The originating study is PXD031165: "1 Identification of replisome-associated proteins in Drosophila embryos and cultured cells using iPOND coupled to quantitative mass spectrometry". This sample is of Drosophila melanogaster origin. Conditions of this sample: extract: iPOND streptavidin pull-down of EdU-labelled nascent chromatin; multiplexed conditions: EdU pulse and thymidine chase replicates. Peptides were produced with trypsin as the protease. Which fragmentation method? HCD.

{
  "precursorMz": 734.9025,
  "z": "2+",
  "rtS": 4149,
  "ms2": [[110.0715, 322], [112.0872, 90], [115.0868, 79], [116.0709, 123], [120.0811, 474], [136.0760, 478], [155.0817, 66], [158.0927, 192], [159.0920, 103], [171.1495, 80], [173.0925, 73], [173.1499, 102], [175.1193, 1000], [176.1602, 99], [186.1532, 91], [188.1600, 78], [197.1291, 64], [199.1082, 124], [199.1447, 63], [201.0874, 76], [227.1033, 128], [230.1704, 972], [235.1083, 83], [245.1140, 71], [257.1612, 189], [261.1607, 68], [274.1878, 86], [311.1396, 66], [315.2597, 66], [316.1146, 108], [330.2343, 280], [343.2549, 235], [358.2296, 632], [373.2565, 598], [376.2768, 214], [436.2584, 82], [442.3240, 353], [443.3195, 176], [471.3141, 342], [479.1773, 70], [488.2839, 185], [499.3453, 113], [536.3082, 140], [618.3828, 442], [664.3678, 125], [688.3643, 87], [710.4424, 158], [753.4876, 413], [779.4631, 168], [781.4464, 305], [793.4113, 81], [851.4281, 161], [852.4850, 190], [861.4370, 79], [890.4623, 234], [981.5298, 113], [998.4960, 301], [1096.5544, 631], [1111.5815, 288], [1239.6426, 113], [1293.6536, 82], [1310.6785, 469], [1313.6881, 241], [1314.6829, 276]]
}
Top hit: [+229.1629]-QIFYAEDVVR (prob. 99%)
PTMs: a TMT 6/10/11-plex tag on the N-terminus
Formula: C65[13C]4H106N15[15N]O19
Monoisotopic mass: 1467.7925 Da
Error: -1.4 ppm
Matched intensity: 64%
Bond coverage: 9 of 9
Organism: Drosophila melanogaster
Neutral mass: 1467.790 Da
Fragment assignments: 112.09 = imm(R-NH3), 120.08 = imm(F), 136.08 = imm(Y), 158.09 = y1-NH3+, 171.15 = VV-CO internal, 173.09 = AE-CO internal, 175.12 = y1+, 199.14 = VV internal, 201.09 = AE internal, 230.17 = tag ion, 235.11 = YA internal, 257.16 = y2-NH3+, 261.16 = IF internal, 274.19 = y2+, 311.14 = FY internal, 316.11 = AED internal, 330.23 = a1+, 358.23 = b1+, 373.26 = y3+, 443.32 = a2+, 471.31 = b2+, 479.18 = YAED internal, 488.28 = y4+, 618.38 = b3+, 688.36 = y6+, 781.45 = b4+, 851.43 = y7+, 852.49 = b5+, 981.53 = b6+, 998.50 = y8+, 1096.55 = b7+, 1111.58 = y9+